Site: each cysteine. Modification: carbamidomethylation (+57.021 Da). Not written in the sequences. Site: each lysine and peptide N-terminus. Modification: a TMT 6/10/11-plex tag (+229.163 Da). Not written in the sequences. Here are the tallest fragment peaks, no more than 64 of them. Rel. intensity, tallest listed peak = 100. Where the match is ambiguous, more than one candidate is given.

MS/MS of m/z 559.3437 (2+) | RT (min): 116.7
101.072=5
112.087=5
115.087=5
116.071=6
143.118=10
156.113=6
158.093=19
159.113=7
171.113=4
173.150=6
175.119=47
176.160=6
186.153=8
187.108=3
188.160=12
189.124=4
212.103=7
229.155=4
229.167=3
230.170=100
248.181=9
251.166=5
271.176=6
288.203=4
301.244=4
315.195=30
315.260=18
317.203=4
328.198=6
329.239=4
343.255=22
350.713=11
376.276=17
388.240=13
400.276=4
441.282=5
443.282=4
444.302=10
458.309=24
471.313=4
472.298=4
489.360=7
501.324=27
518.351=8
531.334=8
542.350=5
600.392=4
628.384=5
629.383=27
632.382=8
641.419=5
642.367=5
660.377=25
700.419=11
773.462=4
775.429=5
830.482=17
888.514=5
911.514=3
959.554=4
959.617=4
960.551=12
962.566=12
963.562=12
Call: LTSELGIR
Conf.: confident
Close rivals: none
Elemental formula: C46[13C]4H89N12[15N]O15
Matched intensity: 49%
Backbone bonds with an ion: 7 of 7
Neutral mass: 1116.673 Da
Fragment ions:
112.09 imm(R-NH3)
158.09 y1-NH3
175.12 y1
230.17 intact tag
271.18 y2-NH3
288.20 y2
315.26 a1
328.20 y3-NH3
343.26 b1
441.28 y4-NH3
444.30 b2
458.31 y4
531.33 b3
632.38 a4
642.37 b4-H2O
660.38 b4
773.46 b5
775.43 y7
830.48 b6

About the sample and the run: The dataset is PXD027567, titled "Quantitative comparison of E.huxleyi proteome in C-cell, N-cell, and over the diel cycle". Source organism: Emiliania huxleyi. The enzyme used for digestion was trypsin. These are HCD spectra acquired on Q Exactive HF.